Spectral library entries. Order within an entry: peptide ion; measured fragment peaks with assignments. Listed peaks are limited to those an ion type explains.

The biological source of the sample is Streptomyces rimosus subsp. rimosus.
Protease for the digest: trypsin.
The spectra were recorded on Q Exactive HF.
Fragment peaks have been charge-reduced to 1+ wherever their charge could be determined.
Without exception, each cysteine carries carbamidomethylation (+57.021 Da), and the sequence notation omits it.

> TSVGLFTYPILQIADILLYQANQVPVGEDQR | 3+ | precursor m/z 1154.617
(292.130 | 3) = internal YQ / (303.178 | 21) = y2 / (418.207 | 4) = y3 / (440.251 | 3) = b5-H2O / (452.288 | 5) = internal PILQ / (458.264 | 3) = b5 /
(587.326 | 3) = b6-H2O / (604.269 | 7) = y5 / (688.374 | 3) = b7-H2O / (706.376 | 3) = b7 / (783.372 | 5) = y7-NH3 / (800.391 | 100) = y7 /
(851.431 | 9) = b8-H2O / (869.445 | 5) = b8 / (899.460 | 19) = y8 / (1010.501 | 3) = y9-NH3 / (1027.523 | 6) = y9 / (1141.561 | 14) = y10 /
(1212.600 | 17) = y11 / (1340.667 | 5) = y12 / (1433.811 | 3) = b13 / (1503.725 | 18) = y13 / (1616.817 | 9) = y14 / (1619.863 | 3) = b15 /
(1729.886 | 4) = y15
Reliability: secure, 99%

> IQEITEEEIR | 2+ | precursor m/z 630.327
(101.072 | 18) = imm(Q) / (102.056 | 10) = imm(E) / (175.120 | 31) = y1 / (225.124 | 14) = b2-NH3 / (242.151 | 40) = b2 / (243.134 | 11) = internal EI /
(288.204 | 15) = y2 / (371.193 | 20) = b3 / (546.290 | 12) = y4 / (675.333 | 13) = y5 / (776.380 | 54) = y6 / (889.465 | 38) = y7 /
(1000.495 | 10) = y8-H2O / (1018.508 | 100) = y8 / (1128.555 | 20) = y9-H2O / (1129.539 | 13) = y9-NH3
Reliability: secure, 99%